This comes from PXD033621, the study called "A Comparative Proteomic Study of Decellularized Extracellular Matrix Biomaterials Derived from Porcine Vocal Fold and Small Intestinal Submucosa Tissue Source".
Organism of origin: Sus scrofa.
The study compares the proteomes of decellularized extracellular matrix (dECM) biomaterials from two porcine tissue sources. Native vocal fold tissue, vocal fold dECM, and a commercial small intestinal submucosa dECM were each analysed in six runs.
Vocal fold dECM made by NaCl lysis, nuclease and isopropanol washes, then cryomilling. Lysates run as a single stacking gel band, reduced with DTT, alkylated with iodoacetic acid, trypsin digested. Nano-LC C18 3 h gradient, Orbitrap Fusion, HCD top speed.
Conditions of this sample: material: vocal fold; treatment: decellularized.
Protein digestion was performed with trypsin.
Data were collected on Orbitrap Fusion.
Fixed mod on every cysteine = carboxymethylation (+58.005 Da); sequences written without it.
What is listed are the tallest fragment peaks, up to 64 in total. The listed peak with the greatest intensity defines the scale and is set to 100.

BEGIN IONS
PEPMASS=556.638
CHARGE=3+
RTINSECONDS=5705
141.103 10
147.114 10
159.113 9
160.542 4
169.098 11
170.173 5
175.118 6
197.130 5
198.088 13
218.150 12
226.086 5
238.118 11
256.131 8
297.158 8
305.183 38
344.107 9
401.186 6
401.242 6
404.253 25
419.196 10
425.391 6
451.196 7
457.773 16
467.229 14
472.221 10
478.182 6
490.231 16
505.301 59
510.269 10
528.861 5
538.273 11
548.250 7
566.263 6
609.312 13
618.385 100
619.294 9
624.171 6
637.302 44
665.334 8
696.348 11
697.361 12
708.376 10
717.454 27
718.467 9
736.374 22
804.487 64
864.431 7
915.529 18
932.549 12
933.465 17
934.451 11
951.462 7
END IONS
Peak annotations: y1 at 147.11 | y2 at 218.15 | y3 at 305.18 | y4 at 404.25 | y5 at 505.30 | y6 at 618.39 | y7 at 717.45 | y8 at 804.49 | y9 at 932.55 | b2 at 169.10 | b5 at 490.23 | b6 at 637.30 | b7 at 736.37 | b8 at 864.43 | b9 at 951.46 | y9-18^2 at 457.77 | b5-18 at 472.22 | b6-18 at 619.29 | a2 at 141.10 | a7 at 708.38 | PAS-18 internal at 238.12 | PAS internal at 256.13 | SVLT internal at 401.24 | PASY internal at 419.20 | YFVQ internal at 538.27 | PASYF internal at 566.26 | PASYFV internal at 665.33
Candidate: APASYFVQSVLTVSAK (99%)
Theoretical neutral mass: 1666.8930 Da
Matched intensity: 72%
Backbone bonds with an ion: 12 of 15